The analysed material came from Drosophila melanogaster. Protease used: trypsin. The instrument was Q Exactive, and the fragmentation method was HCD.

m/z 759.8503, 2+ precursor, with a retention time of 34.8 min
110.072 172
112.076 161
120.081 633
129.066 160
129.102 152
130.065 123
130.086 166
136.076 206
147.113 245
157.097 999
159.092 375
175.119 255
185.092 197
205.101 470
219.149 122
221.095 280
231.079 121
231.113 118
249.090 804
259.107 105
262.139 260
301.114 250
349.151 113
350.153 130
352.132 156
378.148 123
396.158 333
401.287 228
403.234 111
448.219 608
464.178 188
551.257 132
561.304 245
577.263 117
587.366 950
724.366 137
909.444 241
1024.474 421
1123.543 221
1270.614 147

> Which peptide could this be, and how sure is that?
{"M(+15.99)TFVDGQYIWDK": 0.99}

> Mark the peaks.
249.090: b2+
120.081: imm. F
448.219: y3+
1024.474: y8+
159.092: imm. W
396.158: b3+
221.095: a2+
262.139: y2+
301.114: DGQ internal
147.113: y1+
561.304: y4+
909.444: y7+
1123.543: y9+
136.076: imm. Y
185.092: b2-CH4SO+
464.178: DGQY internal
130.086: y1-NH3+
129.102: y1-H2O+
1270.614: y10+
724.366: y5+
378.148: b3-H2O+
231.079: b2-H2O+
349.151: GQY internal

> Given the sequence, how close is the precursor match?
The theoretical m/z is 759.8503, which gives an error of 0.0 ppm.

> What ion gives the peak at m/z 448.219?
Ion: y3+. m/z: 448.219. Corresponds to the last 3 residues (WDK), charge 1+.